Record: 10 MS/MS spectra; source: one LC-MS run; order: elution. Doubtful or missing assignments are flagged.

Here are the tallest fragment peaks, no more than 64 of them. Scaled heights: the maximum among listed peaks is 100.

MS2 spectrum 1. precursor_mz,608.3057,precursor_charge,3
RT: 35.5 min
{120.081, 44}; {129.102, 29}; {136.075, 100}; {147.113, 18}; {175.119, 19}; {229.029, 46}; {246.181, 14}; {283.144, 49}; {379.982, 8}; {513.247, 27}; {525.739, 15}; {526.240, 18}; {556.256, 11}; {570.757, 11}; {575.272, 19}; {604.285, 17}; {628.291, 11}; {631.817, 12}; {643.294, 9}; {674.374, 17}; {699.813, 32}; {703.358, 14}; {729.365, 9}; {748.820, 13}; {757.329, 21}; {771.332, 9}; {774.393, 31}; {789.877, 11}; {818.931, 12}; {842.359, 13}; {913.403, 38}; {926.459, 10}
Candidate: RNEQN[Deamidated]GAAAHVIAEDVK
Assignment confidence: 0.75
Other possibilities: RN[Deamidated]EQNGAAAHVIAEDVK, probability 0.20
The fragments leave the site open.
Ions assigned under the best match:
  147.113 y1
  246.181 y2
  674.374 y6
  771.332 b7
  842.359 b8
  913.403 b9
  525.739 b10^2
  575.272 b11^2
  631.817 b12^2
  129.102 y1-18
  703.358 y14-18^2
  526.240 b10^2 13C

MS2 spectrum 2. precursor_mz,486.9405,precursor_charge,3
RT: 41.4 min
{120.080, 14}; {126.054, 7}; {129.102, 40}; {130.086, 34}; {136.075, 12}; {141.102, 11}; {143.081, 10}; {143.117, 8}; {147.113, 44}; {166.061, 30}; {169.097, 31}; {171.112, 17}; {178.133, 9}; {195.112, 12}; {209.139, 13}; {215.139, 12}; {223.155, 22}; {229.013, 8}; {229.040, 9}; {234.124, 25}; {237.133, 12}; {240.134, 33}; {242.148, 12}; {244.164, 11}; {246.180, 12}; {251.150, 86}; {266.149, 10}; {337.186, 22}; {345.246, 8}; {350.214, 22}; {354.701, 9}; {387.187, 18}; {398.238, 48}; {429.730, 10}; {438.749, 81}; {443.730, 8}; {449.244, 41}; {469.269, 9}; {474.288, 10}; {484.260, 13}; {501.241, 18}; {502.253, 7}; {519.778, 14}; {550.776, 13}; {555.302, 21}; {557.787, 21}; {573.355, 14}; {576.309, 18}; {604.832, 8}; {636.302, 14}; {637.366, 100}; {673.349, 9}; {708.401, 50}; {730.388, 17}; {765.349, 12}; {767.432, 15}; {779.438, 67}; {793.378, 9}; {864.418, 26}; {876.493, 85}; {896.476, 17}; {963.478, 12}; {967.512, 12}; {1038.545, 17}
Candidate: LHVAAAEGHVEVVK
Assignment confidence: 0.99
Other possibilities: none found
Chemical formula: C65H107N19O19 | Explained intensity: 35% | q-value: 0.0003 | Cleavage: one end was not made by the enzyme
Ions assigned:
  147.113 y1
  246.180 y2
  345.246 y3
  474.288 y4
  573.355 y5
  767.432 y7
  896.476 y8
  967.512 y9
  484.260 y9^2
  1038.545 y10
  519.778 y10^2
  555.302 y11^2
  604.832 y12^2
  673.349 y13^2
  449.244 y13^3
  251.150 b2
  350.214 b3
  443.730 b9^2
  557.787 b11^2
  129.102 y1-18
  130.086 y1-17
  223.155 a2
  242.148 int(VAA)

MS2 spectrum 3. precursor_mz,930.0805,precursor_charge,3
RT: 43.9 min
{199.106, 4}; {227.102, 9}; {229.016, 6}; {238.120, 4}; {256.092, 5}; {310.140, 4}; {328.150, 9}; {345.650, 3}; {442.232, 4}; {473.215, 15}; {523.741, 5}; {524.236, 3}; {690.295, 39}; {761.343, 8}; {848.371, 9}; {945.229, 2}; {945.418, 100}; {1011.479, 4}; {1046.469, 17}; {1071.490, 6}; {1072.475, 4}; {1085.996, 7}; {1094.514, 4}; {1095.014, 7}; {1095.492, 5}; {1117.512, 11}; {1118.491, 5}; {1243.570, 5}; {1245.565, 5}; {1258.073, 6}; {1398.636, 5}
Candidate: GSEPETPSEKIEGSN[Deamidated]GAATPSAPC[Carbamidomethyl]GSGGR
Assignment confidence: 0.90
Other possibilities: none found
Chemical formula: C111H178N34O48S | Explained intensity: 84%
Ions assigned:
  690.295 y7
  345.650 y7^2
  761.343 y8
  848.371 y9
  945.418 y10
  473.215 y10^2
  1046.469 y11
  523.741 y11^2
  1117.512 y12
  1245.565 y14
  1094.514 y23^2
  1258.073 y26^2
  1085.996 y23-17^2
  256.092 b3-18
  199.106 int(TP)
  227.102 int(EP)
  310.140 int(PET-18)
  328.150 int(PET)
  442.232 int(PSEK)
  1095.014 y23^2 13C

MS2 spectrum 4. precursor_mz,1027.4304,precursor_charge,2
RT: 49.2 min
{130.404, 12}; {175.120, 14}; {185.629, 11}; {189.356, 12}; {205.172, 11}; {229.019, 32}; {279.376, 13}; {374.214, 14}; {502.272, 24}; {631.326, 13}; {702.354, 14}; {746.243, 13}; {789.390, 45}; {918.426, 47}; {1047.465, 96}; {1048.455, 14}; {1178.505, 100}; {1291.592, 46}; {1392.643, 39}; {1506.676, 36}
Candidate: SC[Carbamidomethyl]GDQNTLMEESAEQAQR
Assignment confidence: 0.99
Other possibilities: none found
Chemical formula: C78H128N26O35S2 | Explained intensity: 83% | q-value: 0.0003 | Cleavage: one end was not made by the enzyme
Ions assigned:
  175.120 y1
  374.214 y3
  502.272 y4
  631.326 y5
  702.354 y6
  789.390 y7
  918.426 y8
  1047.465 y9
  1178.505 y10
  1291.592 y11
  1392.643 y12
  1506.676 y13
  746.243 b7-17

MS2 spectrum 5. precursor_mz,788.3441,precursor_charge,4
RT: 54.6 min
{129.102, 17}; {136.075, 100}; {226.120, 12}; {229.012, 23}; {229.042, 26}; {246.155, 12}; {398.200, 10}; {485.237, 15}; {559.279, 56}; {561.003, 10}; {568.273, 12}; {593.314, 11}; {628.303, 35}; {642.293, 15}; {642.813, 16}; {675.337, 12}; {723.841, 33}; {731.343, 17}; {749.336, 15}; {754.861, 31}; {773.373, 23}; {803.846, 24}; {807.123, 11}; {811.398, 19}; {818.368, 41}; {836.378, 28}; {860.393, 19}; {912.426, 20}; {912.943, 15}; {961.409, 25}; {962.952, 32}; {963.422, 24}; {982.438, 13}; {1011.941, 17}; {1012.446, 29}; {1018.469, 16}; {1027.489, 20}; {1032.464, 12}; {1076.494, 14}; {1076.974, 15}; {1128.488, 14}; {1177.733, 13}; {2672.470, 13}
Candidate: TPQASTYSYETSDLC[Carbamidomethyl]YTAEKKS[Phospho]PSEAR
Assignment confidence: 0.95
Other possibilities: none found
Chemical formula: C130H201N34O53PS | Explained intensity: 70%
Ions assigned:
  246.155 y2
  559.279 y5
  642.293 y11^2
  723.841 y12^2
  803.846 y13^2
  860.393 y14^2
  961.409 y16^2
  1011.941 y17^2
  398.200 b4
  485.237 b5
  749.336 b7
  836.378 b8
  1128.488 b10
  628.303 y6-98
  593.314 y11-98^2
  754.861 y13-98^2
  811.398 y14-98^2
  912.426 y16-98^2
  962.952 y17-98^2
  1027.489 y18-98^2
  568.273 b6-18
  731.343 b7-18
  818.368 b8-18
  136.075 immonium Y
  1012.446 y17^2 13C

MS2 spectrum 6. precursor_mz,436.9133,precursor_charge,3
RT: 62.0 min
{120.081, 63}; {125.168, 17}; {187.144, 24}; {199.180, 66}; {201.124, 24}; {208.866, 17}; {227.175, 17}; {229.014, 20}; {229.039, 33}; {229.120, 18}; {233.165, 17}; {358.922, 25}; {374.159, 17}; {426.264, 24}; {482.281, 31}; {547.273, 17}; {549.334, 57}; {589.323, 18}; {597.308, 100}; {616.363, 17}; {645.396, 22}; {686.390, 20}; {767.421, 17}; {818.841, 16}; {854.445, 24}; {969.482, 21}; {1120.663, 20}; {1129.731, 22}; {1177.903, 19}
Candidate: LLLDSGIN[Deamidated]AHVR
Assignment confidence: 0.99
Other possibilities: none found
Chemical formula: C57H97N17O18 | Explained intensity: 37% | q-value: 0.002
Ions assigned:
  482.281 y4
  597.308 y5
  767.421 y7
  854.445 y8
  969.482 y9
  227.175 b2
  589.323 y11-18^2
  199.180 a2

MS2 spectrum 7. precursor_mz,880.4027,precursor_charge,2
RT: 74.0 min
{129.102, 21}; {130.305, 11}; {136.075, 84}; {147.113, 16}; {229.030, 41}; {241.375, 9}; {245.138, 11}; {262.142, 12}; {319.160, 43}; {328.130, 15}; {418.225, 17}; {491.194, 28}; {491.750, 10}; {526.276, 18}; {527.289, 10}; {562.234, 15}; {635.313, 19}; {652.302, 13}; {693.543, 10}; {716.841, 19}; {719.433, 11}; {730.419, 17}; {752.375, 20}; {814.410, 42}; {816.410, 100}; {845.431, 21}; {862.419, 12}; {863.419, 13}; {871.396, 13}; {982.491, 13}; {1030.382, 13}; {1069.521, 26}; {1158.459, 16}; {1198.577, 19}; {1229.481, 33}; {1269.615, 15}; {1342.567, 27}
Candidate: C[Pyro-carbamidomethyl]IAYAESHDQALVGDK
Assignment confidence: 0.70
Other possibilities: none found
Ions assigned:
  147.113 y1
  262.142 y2
  319.160 y3
  418.225 y4
  730.419 y7
  845.431 y8
  982.491 y9
  491.750 y9^2
  1069.521 y10
  1198.577 y11
  1269.615 y12
  635.313 y12^2
  716.841 y13^2
  328.130 b3
  491.194 b4
  562.234 b5
  1030.382 b9
  1158.459 b10
  1229.481 b11
  1342.567 b12
  129.102 y1-18
  871.396 parent-18^2
  136.075 immonium Y

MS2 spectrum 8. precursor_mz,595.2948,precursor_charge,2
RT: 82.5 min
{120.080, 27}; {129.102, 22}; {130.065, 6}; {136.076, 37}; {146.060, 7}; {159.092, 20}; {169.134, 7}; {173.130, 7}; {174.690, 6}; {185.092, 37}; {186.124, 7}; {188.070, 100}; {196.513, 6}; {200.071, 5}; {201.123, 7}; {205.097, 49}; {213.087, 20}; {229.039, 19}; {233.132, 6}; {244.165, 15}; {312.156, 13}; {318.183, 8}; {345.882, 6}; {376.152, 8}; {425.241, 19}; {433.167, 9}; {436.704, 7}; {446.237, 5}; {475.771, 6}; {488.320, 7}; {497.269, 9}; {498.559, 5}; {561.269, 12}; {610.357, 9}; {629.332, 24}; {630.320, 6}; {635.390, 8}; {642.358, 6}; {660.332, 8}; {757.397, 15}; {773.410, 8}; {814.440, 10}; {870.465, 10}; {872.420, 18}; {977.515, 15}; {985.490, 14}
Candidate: DPYGKPVDIW
Assignment confidence: 0.50
Other possibilities: DPYGKPVDLW, probability 0.50
The sequence fits with Ile and with Leu.
Ions assigned under the best match:
  205.097 y1
  318.183 y2
  629.332 y5
  814.440 y7
  977.515 y8
  213.087 b2
  376.152 b3
  433.167 b4
  561.269 b5
  757.397 b7
  872.420 b8
  436.704 b8^2
  985.490 b9
  185.092 a2
  186.124 int(GK)
  312.156 int(PVD)
  425.241 int(PVDI)
  136.076 immonium Y
  159.092 immonium W

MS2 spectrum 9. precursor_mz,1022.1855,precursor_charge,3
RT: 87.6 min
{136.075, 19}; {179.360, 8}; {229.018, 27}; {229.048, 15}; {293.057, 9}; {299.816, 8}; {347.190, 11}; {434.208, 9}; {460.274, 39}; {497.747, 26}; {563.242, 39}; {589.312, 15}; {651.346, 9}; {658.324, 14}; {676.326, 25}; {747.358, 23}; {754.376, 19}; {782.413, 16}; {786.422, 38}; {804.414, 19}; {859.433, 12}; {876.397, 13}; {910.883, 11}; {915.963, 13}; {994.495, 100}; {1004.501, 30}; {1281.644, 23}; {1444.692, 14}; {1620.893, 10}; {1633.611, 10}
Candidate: NLVHGPPAPPQVGADGLYSSLPN[Deamidated]GLGGPPER
Assignment confidence: 0.60
Other possibilities: none found
Ions assigned:
  782.413 y8
  994.495 y10
  497.747 y10^2
  1281.644 y13
  1444.692 y14
  786.422 b8
  754.376 b16^2
  136.075 immonium Y

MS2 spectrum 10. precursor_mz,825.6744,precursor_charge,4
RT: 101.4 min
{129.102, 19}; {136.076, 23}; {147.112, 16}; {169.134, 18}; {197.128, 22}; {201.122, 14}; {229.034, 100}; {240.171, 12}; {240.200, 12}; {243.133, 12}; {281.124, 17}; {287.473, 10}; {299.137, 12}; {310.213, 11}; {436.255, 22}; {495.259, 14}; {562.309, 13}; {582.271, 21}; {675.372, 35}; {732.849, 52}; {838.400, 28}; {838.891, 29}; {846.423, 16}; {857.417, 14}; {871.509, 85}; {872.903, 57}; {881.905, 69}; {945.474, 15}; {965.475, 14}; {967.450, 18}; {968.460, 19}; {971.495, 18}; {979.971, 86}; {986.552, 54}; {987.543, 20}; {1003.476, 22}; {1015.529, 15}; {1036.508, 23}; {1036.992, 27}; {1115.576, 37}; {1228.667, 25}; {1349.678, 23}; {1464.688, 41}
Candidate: SALGSHREEPWVDPNSPVLLEDPVLC[Carbamidomethyl]ALAK
Assignment confidence: 0.90
Other possibilities: none found
Chemical formula: C146H231N39O46S | Explained intensity: 67% | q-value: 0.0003 | Cleavage: one end was not made by the enzyme
Ions assigned:
  147.112 y1
  562.309 y5
  871.509 y8
  436.255 y8^2
  986.552 y9
  1115.576 y10
  1228.667 y11
  967.450 b9
  1349.678 b12
  1464.688 b13
  732.849 b13^2
  838.400 b15^2
  881.905 b16^2
  979.971 b18^2
  1036.508 b19^2
  129.102 y1-18
  201.122 y2-17
  872.903 b16-18^2
  169.134 int(PV-28)
  197.128 int(PV)
  243.133 int(LE)
  281.124 int(PNS-18)
  299.137 int(PNS)
  310.213 int(PVL)
  495.259 int(PNSPV)
  968.460 b9 13C

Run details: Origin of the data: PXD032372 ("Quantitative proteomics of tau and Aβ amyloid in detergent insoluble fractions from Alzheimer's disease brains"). The sample is from Homo sapiens. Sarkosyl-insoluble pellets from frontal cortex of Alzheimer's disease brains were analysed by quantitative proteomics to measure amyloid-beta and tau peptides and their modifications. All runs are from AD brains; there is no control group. 1% sarkosyl extraction of frontal cortex, 100,000g pellet, trypsin or Lys-N digestion, stable isotope labelled standards, label-free LC-MS/MS on Orbitrap. Sample details: material: frontal cortex; clinical group: Alzheimer's disease. enzyme=trypsin. The spectra come from Orbitrap Eclipse, and fragmentation was by HCD.